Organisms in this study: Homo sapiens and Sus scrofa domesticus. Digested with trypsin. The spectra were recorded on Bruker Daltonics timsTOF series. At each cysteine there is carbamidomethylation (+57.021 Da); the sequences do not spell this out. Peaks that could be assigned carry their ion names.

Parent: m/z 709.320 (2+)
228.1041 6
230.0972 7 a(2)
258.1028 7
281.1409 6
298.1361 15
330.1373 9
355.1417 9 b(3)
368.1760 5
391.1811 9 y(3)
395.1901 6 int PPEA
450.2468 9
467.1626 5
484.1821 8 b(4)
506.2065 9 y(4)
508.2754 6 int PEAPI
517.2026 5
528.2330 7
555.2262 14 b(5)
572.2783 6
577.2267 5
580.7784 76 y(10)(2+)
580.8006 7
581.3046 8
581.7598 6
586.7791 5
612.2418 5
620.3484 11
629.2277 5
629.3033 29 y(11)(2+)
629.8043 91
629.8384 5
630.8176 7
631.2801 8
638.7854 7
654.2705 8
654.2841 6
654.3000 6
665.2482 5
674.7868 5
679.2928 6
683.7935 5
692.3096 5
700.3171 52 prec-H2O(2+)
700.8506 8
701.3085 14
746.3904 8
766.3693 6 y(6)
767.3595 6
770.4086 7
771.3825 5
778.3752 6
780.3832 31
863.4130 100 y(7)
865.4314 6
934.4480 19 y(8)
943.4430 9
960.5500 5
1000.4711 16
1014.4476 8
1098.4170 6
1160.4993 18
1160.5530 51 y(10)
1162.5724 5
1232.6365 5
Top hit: CPPEAPIFDEDK
Estimated confidence: 0.99
Close rivals: none in contention
Modified residues: only the fixed ones; Elemental formula: C62H92N14O22S; Calculated monoisotopic mass: 1416.6231 Da; Share of listed intensity explained: 47%; Source protein: Mucin-5AC (MUC5AC, P98088); Protein positions: 1210-1221; Observed mass: 1416.625 Da; Order taken from the database: I7-F8, E10-K12
Likely interfering peptide: TGTCGYCGLQFR [z=2] - 450.2468 [y(3)]; 620.3484 [y(5)]; 780.3832 [y(6)]; 943.4430 [y(7)]; 1000.4711 [y(8)]; 1160.4993 [y(9)]